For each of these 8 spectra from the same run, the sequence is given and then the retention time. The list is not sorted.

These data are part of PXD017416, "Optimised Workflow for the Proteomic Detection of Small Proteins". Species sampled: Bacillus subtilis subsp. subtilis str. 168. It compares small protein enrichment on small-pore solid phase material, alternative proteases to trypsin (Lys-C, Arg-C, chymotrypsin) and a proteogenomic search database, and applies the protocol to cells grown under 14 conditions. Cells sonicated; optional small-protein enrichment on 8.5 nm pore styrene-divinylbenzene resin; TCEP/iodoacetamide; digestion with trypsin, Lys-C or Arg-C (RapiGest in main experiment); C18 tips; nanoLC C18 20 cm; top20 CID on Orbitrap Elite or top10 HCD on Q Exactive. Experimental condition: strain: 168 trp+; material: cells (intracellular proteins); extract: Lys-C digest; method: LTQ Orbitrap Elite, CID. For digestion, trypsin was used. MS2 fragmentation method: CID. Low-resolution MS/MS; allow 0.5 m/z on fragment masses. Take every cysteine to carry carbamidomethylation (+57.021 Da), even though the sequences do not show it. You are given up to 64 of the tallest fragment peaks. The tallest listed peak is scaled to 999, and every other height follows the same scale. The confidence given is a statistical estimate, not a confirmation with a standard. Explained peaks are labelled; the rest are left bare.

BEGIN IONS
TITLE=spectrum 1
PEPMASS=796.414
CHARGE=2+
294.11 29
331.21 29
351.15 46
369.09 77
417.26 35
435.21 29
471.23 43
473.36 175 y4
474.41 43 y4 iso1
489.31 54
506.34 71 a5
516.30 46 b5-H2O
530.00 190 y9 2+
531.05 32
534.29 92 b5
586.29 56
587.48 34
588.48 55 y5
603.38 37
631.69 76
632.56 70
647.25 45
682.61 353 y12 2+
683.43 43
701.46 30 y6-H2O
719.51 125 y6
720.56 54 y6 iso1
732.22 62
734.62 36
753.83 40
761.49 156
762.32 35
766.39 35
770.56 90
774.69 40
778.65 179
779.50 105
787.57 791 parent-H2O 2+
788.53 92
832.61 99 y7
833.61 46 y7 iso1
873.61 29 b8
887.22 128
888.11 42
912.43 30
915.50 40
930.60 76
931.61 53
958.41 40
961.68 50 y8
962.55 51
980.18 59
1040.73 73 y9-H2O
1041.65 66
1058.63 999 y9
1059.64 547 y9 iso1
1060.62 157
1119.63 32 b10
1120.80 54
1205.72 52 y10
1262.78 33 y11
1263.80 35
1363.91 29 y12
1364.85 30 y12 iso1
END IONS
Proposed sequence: EVTGFPEIMDGRLK 99%
tR = 41.9 min

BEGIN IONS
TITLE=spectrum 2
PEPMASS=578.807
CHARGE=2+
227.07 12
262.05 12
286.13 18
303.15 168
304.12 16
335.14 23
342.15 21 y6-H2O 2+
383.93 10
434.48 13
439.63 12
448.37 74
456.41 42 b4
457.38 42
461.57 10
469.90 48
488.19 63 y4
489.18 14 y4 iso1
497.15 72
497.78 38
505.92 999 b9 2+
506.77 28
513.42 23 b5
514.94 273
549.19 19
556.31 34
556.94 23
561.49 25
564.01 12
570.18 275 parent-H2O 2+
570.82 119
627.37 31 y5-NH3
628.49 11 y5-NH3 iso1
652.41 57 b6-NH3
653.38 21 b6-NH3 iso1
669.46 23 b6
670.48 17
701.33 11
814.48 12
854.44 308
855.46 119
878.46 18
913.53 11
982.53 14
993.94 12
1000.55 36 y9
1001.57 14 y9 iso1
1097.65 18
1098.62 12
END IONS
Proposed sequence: RSVIGRPEDQ 99%
tR = 13.1 min

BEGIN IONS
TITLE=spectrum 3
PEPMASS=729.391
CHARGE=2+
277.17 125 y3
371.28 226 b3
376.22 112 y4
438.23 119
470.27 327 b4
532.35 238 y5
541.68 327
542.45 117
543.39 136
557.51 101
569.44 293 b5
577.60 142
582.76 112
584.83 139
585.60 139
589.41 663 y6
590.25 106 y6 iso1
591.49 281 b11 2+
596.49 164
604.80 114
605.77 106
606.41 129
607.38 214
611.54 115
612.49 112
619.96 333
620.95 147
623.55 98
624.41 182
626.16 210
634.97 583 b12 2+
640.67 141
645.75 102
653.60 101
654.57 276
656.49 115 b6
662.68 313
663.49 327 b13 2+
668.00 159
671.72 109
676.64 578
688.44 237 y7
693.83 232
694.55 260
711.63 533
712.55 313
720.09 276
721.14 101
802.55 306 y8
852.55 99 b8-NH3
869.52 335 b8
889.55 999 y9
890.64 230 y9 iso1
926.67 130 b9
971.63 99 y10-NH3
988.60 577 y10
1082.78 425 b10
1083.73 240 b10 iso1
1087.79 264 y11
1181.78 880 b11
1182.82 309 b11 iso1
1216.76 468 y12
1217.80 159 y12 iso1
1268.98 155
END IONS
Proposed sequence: IQEVVSNVGRVSGN 99%
tR = 26.3 min

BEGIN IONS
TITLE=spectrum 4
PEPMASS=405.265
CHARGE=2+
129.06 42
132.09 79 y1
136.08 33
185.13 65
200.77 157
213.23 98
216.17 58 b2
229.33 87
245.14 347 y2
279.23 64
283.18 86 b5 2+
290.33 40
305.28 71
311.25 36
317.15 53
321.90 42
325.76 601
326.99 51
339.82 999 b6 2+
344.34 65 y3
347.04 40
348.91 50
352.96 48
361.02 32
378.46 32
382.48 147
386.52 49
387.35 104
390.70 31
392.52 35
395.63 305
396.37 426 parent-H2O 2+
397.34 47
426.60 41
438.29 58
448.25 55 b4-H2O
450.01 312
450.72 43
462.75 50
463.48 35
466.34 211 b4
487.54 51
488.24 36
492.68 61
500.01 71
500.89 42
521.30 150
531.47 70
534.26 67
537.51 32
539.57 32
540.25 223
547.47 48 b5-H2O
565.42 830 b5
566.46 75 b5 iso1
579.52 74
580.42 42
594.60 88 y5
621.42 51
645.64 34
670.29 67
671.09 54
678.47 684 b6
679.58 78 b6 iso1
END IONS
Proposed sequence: SKHIVIL 95%
tR = 18.4 min

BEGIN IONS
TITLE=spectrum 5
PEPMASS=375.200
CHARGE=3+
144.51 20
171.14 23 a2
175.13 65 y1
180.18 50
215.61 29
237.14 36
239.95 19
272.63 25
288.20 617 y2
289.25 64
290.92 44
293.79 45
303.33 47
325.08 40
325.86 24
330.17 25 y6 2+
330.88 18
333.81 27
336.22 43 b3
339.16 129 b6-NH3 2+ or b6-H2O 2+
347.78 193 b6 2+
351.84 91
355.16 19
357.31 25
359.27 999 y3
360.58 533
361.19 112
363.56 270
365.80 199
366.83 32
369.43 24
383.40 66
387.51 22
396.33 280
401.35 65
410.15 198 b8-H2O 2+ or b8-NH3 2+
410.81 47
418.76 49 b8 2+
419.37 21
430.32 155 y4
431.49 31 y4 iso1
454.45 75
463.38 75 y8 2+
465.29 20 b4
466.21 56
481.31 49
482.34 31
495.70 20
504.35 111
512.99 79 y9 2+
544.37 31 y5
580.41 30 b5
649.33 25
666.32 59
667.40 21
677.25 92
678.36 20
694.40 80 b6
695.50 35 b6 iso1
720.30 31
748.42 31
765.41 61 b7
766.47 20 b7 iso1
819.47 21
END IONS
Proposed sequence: VVHEDNAAIR 99%
tR = 9.9 min

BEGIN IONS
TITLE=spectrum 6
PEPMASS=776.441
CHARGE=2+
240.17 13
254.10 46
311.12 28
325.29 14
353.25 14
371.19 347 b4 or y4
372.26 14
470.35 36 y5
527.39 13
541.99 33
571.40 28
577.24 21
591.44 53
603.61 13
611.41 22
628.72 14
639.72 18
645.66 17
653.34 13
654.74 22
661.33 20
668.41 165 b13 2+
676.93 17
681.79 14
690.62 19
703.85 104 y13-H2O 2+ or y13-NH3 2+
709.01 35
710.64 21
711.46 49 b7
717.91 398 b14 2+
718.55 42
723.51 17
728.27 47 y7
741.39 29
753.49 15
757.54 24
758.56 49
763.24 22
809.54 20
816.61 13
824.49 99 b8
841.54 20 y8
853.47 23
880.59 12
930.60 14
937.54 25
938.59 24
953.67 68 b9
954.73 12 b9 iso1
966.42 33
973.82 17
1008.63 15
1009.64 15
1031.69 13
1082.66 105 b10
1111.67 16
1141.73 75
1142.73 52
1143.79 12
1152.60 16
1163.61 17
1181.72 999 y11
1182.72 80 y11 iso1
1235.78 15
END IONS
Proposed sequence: AGIERALLEEVPGVV 99%
tR = 50.7 min

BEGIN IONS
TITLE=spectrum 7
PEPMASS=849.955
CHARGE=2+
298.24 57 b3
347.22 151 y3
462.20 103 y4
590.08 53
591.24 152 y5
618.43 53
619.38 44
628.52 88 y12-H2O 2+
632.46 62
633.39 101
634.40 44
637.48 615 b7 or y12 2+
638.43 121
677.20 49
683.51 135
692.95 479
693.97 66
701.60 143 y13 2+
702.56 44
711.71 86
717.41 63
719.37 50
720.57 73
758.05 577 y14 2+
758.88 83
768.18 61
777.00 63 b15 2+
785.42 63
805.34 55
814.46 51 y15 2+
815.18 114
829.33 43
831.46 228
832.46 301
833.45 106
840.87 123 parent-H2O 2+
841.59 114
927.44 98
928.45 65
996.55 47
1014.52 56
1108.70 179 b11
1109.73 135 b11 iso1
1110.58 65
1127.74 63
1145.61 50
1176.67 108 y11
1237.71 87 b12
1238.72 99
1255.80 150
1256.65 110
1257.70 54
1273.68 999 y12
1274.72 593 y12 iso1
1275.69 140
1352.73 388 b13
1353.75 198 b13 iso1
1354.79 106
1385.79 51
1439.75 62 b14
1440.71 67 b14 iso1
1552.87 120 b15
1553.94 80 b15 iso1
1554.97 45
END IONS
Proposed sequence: AIIQPGGSIRDEDSIK 99%
tR = 26.3 min

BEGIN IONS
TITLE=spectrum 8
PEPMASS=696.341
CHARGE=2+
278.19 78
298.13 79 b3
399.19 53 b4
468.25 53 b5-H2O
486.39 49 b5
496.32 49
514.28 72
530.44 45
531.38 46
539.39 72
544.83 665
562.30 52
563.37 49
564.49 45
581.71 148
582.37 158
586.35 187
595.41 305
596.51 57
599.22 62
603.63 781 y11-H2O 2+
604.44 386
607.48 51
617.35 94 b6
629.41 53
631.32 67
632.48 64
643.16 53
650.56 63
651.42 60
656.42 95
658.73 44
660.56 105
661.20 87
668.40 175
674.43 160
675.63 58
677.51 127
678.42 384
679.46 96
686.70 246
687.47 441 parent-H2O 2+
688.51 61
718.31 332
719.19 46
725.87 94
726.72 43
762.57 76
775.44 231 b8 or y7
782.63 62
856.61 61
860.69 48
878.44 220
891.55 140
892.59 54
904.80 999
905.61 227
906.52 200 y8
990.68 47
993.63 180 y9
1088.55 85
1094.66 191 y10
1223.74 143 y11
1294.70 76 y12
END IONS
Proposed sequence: PAETSMSAEELVK 99%
tR = 28.8 min